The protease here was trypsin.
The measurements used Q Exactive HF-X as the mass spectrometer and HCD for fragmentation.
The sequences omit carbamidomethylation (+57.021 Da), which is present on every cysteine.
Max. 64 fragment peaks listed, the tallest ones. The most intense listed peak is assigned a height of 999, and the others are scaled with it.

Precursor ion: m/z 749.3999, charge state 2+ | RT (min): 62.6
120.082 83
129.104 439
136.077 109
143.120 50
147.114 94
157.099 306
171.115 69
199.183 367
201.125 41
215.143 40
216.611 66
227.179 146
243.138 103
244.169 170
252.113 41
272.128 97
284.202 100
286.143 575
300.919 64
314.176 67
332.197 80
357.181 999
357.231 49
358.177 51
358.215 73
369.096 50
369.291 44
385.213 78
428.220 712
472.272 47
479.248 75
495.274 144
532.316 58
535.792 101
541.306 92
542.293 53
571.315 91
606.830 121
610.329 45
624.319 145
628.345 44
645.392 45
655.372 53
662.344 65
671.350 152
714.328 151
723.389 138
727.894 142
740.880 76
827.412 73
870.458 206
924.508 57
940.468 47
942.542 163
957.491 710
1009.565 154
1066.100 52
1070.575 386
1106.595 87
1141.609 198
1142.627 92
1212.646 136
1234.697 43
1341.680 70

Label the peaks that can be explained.
- 147.114: y1+ +K
- 244.169: y2+ +P
- 358.215: y3+ +N
- 495.274: y4+ +H
- 624.319: y5+ +E
- 723.389: y6+ +V
- 870.458: y7+ +F
- 957.491: y8+ +S
- 479.248: y8++
- 1070.575: y9+ +I
- 535.792: y9++
- 1141.609: y10+ +A
- 571.315: y10++
- 1212.646: y11+ +A
- 606.830: y11++
- 671.350: y12++ +E
- 157.099: b1+ +(carb)-I
- 286.143: b2+ +E
- 357.181: b3+ +A
- 428.220: b4+ +A
- 541.306: b5+ +I
- 940.468: y8-NH3+
- 662.344: y12-H2O++
- 610.329: b6-H2O+
- 129.104: a1+
- 740.880: precursor-NH3++
- 201.125: int(IS)
- 252.113: int(HN)
- 272.128: int(EAA)
- 385.213: int(EAAI)
- 120.082: F immonium

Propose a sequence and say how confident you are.
(carb)-IEAAISFVEHNPK
Match confidence: 0.85
Alternatives: something unlisted, 0.15